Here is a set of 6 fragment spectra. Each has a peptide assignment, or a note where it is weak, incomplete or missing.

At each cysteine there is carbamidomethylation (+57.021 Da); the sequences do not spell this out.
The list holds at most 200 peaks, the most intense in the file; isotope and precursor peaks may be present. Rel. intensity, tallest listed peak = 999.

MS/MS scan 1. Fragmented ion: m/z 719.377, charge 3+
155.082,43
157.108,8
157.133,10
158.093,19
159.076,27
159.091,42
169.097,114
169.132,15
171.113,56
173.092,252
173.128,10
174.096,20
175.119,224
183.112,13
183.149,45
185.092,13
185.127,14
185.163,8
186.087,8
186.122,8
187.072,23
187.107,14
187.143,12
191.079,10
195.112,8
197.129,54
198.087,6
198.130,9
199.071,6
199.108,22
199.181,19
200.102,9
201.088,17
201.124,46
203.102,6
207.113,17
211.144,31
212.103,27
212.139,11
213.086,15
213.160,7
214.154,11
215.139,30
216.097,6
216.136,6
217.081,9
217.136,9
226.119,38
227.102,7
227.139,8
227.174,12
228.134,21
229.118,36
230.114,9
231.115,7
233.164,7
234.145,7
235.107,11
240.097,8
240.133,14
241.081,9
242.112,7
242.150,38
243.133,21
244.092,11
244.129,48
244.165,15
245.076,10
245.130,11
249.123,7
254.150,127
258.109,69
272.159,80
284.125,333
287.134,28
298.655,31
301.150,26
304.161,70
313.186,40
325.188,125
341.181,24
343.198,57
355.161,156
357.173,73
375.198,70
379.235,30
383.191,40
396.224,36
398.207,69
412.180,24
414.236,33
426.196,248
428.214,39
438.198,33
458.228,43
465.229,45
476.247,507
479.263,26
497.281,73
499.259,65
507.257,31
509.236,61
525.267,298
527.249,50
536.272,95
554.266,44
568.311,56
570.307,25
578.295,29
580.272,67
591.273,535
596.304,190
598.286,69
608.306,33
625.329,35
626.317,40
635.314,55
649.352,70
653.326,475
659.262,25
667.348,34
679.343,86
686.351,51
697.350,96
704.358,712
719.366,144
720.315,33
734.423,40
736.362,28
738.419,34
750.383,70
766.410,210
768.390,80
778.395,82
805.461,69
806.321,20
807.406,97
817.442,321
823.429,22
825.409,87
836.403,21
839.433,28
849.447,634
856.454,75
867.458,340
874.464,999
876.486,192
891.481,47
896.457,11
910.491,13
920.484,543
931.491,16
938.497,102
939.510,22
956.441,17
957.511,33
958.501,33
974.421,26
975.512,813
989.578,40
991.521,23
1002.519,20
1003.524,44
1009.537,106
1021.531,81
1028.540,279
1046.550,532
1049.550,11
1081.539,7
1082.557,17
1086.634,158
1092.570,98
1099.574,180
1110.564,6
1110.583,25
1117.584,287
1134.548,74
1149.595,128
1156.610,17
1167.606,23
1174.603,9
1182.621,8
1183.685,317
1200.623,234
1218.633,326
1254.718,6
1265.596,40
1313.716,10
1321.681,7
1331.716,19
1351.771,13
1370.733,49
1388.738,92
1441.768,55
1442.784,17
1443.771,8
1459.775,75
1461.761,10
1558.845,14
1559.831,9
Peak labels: y1 = 175.119 | y2 = 304.161 | y3 = 375.198 | y4 = 476.247 | y5 = 591.273 | y6 = 704.358 | y7 = 817.442 | y8 = 874.464 | y9 = 975.512 | y10 = 1046.550 | y11 = 1117.584 | y12 = 1218.633 | y13 = 1331.716 | y14 = 1388.738 | y15 = 1459.775 | y16 = 1558.845 | b2 = 173.092 | b4 = 341.181 | b6 = 527.249 | b7 = 598.286 | b8 = 697.350 | b9 = 768.390 | b10 = 825.409 | b11 = 938.497 | b13 = 1110.583 | y1-H2O = 157.108 | y1-NH3 = 158.093 | y2-NH3 = 287.134 | y4-NH3^2 = 230.114 | y6-H2O = 686.351 | y8-H2O = 856.454 | y10-H2O = 1028.540 | y11-H2O = 1099.574 | y12-H2O = 1200.623 | y13-H2O = 1313.716 | y14-H2O = 1370.733 | y15-H2O = 1441.768 | b2-H2O = 155.082 | b5-H2O = 438.198 | b6-H2O = 509.236 | b7-H2O = 580.272 | b8-H2O = 679.343 | b9-H2O = 750.383 | b10-H2O = 807.406 | b11-H2O = 920.484 | b12-H2O = 1021.531 | b13-H2O = 1092.570 | b16-H2O = 1321.681 | a3 = 242.150 | a4 = 313.186 | int TG = 159.076 | int PA = 169.097 | int AV = 171.113 | int AD = 187.072 | int IT-CO = 187.143 | int IT-H2O = 197.129 | int DT-H2O = 199.071 | int TP = 199.108 | int LL-CO = 199.181 | int AE = 201.088 | int LD-CO = 201.124 | int IT = 215.139 | int DT = 217.081 | int TAA-H2O = 226.119 | int LL = 227.174 | int VAG = 228.134 | int LD = 229.118 | int TAA = 244.129 | int GIT-H2O = 254.150 | int ADA = 258.109 | int GIT = 272.159 | int PAD = 284.125 | int AATG = 301.150 | int AGIT = 343.198 | int PADA = 355.161 | int PADAA = 426.196 | int PADAAV = 525.267 | b2 13C = 174.096 | int IT-H2O 13C = 198.130 | int TAA 13C = 245.130
Candidate peptides:
1. ATPADAAVAGITAATGLLDTAER (0.98)

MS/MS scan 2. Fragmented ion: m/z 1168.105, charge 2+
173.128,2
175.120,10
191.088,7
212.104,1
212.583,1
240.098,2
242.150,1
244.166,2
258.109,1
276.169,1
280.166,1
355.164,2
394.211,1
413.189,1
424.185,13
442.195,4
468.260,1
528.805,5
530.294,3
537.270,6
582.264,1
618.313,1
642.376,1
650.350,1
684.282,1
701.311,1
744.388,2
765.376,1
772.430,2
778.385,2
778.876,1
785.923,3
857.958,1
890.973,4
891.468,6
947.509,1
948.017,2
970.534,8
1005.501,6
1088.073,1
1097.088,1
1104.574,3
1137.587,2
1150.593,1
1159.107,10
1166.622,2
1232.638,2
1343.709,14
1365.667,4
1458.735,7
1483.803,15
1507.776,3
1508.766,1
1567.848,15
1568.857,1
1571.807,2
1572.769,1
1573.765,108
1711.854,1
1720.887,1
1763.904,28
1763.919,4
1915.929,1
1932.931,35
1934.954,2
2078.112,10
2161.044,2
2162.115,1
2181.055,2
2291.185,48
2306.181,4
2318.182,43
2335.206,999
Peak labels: y1 = 175.120 | y2 = 276.169 | y7 = 772.430 | y9 = 970.534 | y14 = 1483.803 | y17^2 = 890.973 | y18^2 = 947.509 | y20 = 2078.112 | b2 = 258.109 | b3 = 355.164 | b4 = 442.195 | b13 = 1365.667 | y17-NH3 = 1763.904 | y21-NH3^2 = 1088.073 | b2-H2O = 240.098 | b4-H2O = 424.185 | b5-H2O = 537.270 | p-H2O^2 = 1159.107 | p = 2335.206 | y17^2 13C = 891.468 | y18^2 13C = 948.017
Candidate peptides:
1. (ac)-TNPSIPAENSVGRPTPITNATR (0.60)
2. none of these (0.40)

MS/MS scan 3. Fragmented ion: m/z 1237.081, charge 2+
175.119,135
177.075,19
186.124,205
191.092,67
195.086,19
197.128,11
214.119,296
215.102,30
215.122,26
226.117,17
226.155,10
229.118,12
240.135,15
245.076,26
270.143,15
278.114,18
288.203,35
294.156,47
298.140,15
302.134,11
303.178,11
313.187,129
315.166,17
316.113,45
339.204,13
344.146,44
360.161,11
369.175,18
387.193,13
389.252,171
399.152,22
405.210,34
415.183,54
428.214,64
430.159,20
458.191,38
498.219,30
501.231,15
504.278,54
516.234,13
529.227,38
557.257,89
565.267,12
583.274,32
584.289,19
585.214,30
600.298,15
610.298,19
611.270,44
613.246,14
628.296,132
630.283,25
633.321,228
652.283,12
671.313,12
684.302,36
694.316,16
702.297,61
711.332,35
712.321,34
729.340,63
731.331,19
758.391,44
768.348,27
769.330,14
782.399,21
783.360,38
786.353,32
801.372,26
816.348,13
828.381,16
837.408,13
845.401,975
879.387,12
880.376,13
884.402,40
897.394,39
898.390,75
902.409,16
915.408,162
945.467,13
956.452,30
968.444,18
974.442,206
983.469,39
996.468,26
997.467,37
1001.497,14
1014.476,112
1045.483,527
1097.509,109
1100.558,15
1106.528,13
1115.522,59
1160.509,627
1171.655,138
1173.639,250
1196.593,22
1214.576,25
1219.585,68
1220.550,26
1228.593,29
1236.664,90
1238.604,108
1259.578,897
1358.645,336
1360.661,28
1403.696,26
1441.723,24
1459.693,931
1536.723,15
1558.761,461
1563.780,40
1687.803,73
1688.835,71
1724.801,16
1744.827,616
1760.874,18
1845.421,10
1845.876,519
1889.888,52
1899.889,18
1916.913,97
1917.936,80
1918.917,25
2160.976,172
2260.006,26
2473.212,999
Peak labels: y1 = 175.119 | y2 = 288.203 | y3 = 389.252 | y4 = 504.278 | y5 = 633.321 | y7 = 845.401 | y8 = 974.442 | y9 = 1045.483 | y10 = 1160.509 | y11 = 1259.578 | y12 = 1358.645 | y13 = 1459.693 | y14 = 1558.761 | y15 = 1687.803 | y16 = 1744.827 | y17 = 1845.876 | y18 = 1916.913 | y20 = 2160.976 | b2 = 214.119 | b3 = 313.187 | b4 = 428.214 | b5 = 557.257 | b6 = 628.296 | b7 = 729.340 | b9 = 915.408 | b10 = 1014.476 | b11 = 1115.522 | y7-NH3 = 828.381 | y12-NH3^2 = 671.313 | y18-NH3 = 1899.889 | b6-NH3 = 611.270 | b7-H2O = 711.332 | b7-NH3 = 712.321 | b8-H2O = 768.348 | b8-NH3 = 769.330 | b9-H2O = 897.394 | b10-H2O = 996.468 | b11-H2O = 1097.509 | a2 = 186.124 | a6 = 600.298 | int VD = 215.102 | int EV = 229.118 | int DE = 245.076 | int AEP = 298.140 | int EAT = 302.134 | int DEA = 316.113 | int VDE = 344.146 | int VDEA = 415.183 | b2 13C = 215.122
Candidate peptides:
1. NVVDEATGEVTVVDAEPDEDTLR (0.99)

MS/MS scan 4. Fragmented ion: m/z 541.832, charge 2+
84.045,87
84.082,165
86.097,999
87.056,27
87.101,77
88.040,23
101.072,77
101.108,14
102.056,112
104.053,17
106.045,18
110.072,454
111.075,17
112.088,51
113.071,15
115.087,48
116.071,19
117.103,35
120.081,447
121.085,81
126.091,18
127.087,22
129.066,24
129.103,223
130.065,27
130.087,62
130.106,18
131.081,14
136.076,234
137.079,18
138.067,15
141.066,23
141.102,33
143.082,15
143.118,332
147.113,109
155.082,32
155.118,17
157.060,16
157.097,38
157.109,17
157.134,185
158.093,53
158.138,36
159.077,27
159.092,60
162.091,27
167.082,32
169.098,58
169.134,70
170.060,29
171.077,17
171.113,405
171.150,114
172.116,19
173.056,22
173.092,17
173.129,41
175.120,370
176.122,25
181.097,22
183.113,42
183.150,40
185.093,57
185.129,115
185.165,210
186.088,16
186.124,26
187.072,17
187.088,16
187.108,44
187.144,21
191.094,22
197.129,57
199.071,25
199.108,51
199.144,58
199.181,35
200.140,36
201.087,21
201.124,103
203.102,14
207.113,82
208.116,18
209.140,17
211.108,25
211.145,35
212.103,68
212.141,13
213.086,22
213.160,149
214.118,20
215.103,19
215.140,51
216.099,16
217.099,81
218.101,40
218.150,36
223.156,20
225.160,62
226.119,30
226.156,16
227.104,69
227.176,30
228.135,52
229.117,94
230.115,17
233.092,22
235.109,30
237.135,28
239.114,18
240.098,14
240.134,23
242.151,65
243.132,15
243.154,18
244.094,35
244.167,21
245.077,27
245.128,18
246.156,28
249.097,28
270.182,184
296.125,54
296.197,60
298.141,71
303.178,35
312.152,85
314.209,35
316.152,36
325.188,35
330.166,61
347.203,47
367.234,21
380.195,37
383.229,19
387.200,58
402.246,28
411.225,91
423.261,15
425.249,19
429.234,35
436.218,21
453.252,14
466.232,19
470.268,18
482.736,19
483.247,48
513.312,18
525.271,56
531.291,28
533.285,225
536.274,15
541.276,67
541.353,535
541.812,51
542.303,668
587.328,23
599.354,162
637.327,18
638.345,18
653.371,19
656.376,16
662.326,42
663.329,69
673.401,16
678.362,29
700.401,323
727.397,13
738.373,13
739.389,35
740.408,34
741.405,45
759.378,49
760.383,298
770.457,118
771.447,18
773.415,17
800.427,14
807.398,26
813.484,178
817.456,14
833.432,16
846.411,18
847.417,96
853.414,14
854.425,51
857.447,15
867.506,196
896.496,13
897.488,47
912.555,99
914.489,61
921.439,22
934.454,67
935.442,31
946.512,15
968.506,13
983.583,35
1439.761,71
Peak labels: y1 = 147.113 | y2 = 218.150 | y6 = 599.354 | y7 = 700.401 | y8 = 813.484 | y9 = 912.555 | y10 = 983.583 | b2 = 171.113 | b3 = 270.182 | y1-H2O = 129.103 | y1-NH3 = 130.087 | y2-H2O = 200.140 | y2-NH3 = 201.124 | y3-NH3 = 314.209 | a2 = 143.118 | int PNL = 325.188 | Imm-K-NH3 = 84.082 | Imm-L/I = 86.097 | Imm-N = 87.056 | Imm-K = 101.108 | Imm-L/I 13C = 87.101 | y1-H2O 13C = 130.106 | b2 13C = 172.116
Candidate peptides:
1. VAVLTGPNLAK (0.99)

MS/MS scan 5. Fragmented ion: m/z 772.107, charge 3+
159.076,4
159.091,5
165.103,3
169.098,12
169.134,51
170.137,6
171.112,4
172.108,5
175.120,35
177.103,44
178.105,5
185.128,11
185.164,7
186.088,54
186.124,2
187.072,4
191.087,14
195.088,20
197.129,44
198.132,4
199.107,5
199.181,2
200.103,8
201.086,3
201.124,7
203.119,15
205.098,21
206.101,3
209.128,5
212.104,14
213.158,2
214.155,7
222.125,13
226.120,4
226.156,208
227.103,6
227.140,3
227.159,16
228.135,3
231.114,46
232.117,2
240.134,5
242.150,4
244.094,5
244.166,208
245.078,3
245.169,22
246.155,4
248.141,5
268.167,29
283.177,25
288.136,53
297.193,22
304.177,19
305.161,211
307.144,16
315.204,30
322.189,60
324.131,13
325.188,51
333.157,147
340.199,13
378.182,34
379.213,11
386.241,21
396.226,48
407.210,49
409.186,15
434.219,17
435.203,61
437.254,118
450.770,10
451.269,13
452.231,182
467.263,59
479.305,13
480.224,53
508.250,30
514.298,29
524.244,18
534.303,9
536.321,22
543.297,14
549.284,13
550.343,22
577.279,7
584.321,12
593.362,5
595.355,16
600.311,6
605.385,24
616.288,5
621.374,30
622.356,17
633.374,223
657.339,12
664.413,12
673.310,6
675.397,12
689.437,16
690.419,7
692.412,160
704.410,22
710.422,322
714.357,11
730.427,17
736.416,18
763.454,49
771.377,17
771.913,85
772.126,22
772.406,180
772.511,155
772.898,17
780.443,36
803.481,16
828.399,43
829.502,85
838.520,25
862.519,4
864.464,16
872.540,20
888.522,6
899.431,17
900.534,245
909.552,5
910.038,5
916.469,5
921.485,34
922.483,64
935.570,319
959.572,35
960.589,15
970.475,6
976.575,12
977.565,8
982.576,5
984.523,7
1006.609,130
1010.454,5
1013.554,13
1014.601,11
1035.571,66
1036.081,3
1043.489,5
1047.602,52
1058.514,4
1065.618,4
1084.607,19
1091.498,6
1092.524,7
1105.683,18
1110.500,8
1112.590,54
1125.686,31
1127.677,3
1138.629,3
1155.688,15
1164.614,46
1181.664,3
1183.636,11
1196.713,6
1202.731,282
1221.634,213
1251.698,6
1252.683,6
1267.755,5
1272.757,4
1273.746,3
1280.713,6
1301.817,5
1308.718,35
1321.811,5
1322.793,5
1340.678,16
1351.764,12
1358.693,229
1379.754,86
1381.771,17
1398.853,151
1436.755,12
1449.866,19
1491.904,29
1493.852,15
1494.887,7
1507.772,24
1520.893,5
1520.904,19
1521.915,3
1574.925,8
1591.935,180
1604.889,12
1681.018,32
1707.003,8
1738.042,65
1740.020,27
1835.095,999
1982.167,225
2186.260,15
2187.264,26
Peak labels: y2 = 244.166 | y3 = 315.204 | y4 = 386.241 | y5 = 514.298 | y7 = 710.422 | y8 = 838.520 | y9 = 935.570 | y10 = 1006.609 | y11 = 1105.683 | y12 = 1202.731 | y14 = 1398.853 | y17 = 1681.018 | y18 = 1738.042 | y19 = 1835.095 | y20 = 1982.167 | y22 = 2186.260 | b3 = 186.088 | b4 = 333.157 | b5 = 480.224 | b6 = 577.279 | b10 = 916.469 | b12 = 1112.590 | b14 = 1308.718 | b15 = 1379.754 | b17 = 1604.889 | b23^2 = 1084.607 | y2-H2O = 226.156 | y2-NH3 = 227.140 | y3-H2O = 297.193 | b7-H2O = 616.288 | b8-H2O = 673.310 | a4 = 305.161 | a5 = 452.231 | a6 = 549.284 | a14 = 1280.713 | a15 = 1351.764 | int AP = 169.098 | int PV-CO = 169.134 | int VA = 171.112 | int QA-CO = 172.108 | int GF-CO = 177.103 | int PV = 197.129 | int QA = 200.103 | int GF = 205.098 | int PGG = 212.104 | int VQ = 228.135 | int AAP = 240.134 | int PVA = 268.167 | int GPK = 283.177 | int PVQ = 325.188 | int GGPK = 340.199 | int PVQA = 396.226 | int PGGPK = 437.254 | int PVQAA = 467.263 | int PGGPKP = 534.303 | int PKPVQA = 621.374 | int PV-CO 13C = 170.137 | int GF-CO 13C = 178.105 | int PV 13C = 198.132 | int GF 13C = 206.101 | y2-H2O 13C = 227.159 | y2 13C = 245.169 | y22 13C = 2187.264
Candidate peptides:
1. GAGFFPGGPKPVPVAPKPVQAAPK (0.99)

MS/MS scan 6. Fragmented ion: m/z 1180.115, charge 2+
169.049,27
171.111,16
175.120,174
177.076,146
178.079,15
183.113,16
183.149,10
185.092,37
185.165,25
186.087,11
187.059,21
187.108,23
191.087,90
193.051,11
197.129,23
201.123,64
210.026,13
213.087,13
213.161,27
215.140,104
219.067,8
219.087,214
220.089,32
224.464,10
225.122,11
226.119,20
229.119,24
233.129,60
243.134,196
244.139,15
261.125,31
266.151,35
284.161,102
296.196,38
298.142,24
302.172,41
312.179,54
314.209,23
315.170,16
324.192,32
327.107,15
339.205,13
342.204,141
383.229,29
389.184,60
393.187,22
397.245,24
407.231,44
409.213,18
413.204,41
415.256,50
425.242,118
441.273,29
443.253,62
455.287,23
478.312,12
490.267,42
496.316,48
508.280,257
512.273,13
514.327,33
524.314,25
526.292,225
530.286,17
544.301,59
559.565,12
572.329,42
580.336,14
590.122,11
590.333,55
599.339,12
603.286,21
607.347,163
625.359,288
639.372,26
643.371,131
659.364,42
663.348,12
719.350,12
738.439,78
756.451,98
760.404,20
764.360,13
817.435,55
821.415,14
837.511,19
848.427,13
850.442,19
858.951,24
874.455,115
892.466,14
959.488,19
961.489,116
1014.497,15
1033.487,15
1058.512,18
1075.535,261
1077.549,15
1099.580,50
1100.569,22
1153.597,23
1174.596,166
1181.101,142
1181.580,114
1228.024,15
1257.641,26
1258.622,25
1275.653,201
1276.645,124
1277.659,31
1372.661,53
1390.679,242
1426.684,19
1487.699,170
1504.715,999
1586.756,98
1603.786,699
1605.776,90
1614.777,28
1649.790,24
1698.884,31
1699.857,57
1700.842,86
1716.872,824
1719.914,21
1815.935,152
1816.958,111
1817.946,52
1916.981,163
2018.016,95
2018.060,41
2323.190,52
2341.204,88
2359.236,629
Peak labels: y1 = 175.120 | y2 = 312.179 | y4 = 572.329 | y5 = 659.364 | y6 = 760.404 | y7 = 817.435 | y8 = 874.455 | y9 = 961.489 | y10 = 1075.535 | y11 = 1174.596 | y12 = 1275.653 | y13 = 1390.679 | y14 = 1504.715 | y15 = 1603.786 | y16 = 1716.872 | y16^2 = 858.951 | y17 = 1815.935 | y18 = 1916.981 | y19 = 2018.016 | b2 = 243.134 | b3 = 342.204 | b4 = 443.253 | b5 = 544.301 | b6 = 643.371 | b7 = 756.451 | y10-NH3 = 1058.512 | y12-H2O = 1257.641 | y12-NH3 = 1258.622 | y13-H2O = 1372.661 | y14-NH3 = 1487.699 | y15-NH3 = 1586.756 | y16-H2O = 1698.884 | y16-NH3 = 1699.857 | b2-H2O = 225.122 | b3-H2O = 324.192 | b4-H2O = 425.242 | b5-H2O = 526.292 | b6-H2O = 625.359 | b7-H2O = 738.439 | b8-H2O = 837.511 | a2 = 215.140 | a3 = 314.209 | a4 = 415.256 | p = 2359.236 | int VT-H2O = 183.113 | int IV-CO = 185.165 | int VT = 201.123 | int IV = 213.161 | int VTT-H2O = 284.161 | int VTT = 302.172 | int TVN = 315.170 | b2 13C = 244.139
Candidate peptides:
1. EIVTTVLVNDTVNSGGTSFLHR (0.99)

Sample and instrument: The material is from Streptomyces rimosus subsp. rimosus. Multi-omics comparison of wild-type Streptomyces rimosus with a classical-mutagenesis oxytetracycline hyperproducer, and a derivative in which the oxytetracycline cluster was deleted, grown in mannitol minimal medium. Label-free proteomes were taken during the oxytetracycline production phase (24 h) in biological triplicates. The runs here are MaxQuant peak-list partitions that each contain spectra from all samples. The proteins underwent trypsin digestion. Instrument | Q Exactive HF. Multiply charged fragments may be listed at their singly charged m/z, since the data were charge-deconvoluted.